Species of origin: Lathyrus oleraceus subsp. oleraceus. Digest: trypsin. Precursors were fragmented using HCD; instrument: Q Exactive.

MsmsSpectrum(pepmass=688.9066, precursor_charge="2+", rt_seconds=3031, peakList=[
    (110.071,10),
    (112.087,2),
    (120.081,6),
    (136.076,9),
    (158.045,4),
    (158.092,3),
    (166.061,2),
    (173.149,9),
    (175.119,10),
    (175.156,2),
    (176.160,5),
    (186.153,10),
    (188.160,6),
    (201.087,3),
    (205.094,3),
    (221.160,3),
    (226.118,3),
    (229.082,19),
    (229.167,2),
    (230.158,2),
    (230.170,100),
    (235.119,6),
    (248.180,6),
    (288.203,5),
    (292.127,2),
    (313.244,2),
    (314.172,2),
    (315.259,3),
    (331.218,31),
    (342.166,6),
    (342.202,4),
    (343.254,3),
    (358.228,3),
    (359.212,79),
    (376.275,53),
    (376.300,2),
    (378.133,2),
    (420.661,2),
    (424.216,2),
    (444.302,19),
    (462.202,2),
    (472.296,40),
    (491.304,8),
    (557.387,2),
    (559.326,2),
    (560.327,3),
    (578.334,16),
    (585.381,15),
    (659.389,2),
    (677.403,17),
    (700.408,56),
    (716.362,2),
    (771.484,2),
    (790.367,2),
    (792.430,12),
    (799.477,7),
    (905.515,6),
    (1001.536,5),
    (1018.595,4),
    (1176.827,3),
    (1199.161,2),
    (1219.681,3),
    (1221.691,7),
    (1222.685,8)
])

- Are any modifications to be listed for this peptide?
  Yes. The peptide carries the following: a TMT 6/10/11-plex tag on the N-terminus and a TMT 6/10/11-plex tag on K8.

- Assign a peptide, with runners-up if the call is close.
  [TMT6plex]-EIIDVSDK[TMT6plex]
Assignment confidence: almost certain

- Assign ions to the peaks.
    230.170 tag ion
  331.218 a1
  342.202 internal IID
  359.212 b1
  376.275 y1
  444.302 a2
  472.296 b2
  491.304 y2
  557.387 a3
  560.327 y3-H2O
  578.334 y3
  585.381 b3
  659.389 y4-H2O
  677.403 y4
  700.408 b4
  771.484 a5
  792.430 y5
  799.477 b5
  905.515 y6
  1001.536 b7
  1018.595 y7

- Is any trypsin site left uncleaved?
  None.

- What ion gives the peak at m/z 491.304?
  At m/z 491.304 the ion is y2, which denotes the last 2 residues (DK), charge 1+.

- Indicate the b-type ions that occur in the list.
  b1, b2, b3, b4, b5 and b7.

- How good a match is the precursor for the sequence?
  A theoretical m/z of 688.9055 puts the error at +1.6 ppm.